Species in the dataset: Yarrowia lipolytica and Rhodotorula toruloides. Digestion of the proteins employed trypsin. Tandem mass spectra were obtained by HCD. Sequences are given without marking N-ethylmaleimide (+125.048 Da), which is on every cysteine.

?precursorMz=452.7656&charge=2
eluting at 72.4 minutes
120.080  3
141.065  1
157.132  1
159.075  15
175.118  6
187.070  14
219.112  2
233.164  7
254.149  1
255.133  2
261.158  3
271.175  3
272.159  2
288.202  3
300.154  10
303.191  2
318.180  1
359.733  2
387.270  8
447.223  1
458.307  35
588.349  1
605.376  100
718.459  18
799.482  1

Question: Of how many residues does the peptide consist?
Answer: 8 amino acid residues.

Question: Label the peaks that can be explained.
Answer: 175.118 = y1, 288.202 = y2, 387.270 = y3, 458.307 = y4, 605.376 = y5, 303.191 = y5++, 718.459 = y6, 359.733 = y6++, 187.070 = b2, 300.154 = b3, 447.223 = b4, 271.175 = y2-NH3, 588.349 = y5-NH3, 159.075 = a2, 272.159 = a3, 219.112 = int(FA), 233.164 = int(IF-CO), 261.158 = int(IF), 318.180 = int(FAV), 120.080 = imm. F

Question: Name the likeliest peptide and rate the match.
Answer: DAIFAVLR [0.99]

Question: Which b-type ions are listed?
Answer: b2, b3 and b4.